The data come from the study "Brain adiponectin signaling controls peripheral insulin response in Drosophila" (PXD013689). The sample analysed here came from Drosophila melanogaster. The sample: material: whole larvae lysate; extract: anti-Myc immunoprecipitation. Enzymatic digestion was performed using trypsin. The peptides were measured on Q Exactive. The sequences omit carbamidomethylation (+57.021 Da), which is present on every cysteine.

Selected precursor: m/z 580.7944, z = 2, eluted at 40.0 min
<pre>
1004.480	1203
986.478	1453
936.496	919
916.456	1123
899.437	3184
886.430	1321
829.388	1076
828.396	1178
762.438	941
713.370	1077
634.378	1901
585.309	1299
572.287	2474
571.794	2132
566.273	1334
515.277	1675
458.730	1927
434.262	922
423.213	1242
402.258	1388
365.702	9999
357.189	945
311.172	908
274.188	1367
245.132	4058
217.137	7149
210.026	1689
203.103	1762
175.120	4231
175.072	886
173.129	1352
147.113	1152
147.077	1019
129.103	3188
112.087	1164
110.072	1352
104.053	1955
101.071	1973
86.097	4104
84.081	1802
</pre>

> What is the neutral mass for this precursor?
The value is 1159.574 Da, the product of (m/z − 1.00728) and 2.

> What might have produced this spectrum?
MLADQAEARR (99%)

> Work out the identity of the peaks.
ion	m/z
immonium L/I	86.097
immonium Q	101.071
immonium M	104.053
immonium R-NH3	112.087
y_1	175.120
a_2	217.137
b_2	245.132
y_6-NH3++	357.189
y_6++	365.702
y_3	402.258
y_7++	423.213
y_8++	458.730
y_9++	515.277
prec-H2O++	571.794
prec-NH3++	572.287
y_5-NH3	585.309
y_6-NH3	713.370
y_7-NH3	828.396
y_8-NH3	899.437
y_8	916.456
b_9	986.478

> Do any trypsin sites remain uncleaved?
1, located after R9.

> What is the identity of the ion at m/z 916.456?
Ion: y_8. m/z: 916.456. Corresponds to the last 8 residues (ADQAEARR), charge 1+.

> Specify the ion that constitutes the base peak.
The ion observed at m/z 365.702 is y_6++. It represents the last 6 residues (QAEARR), charge 2+.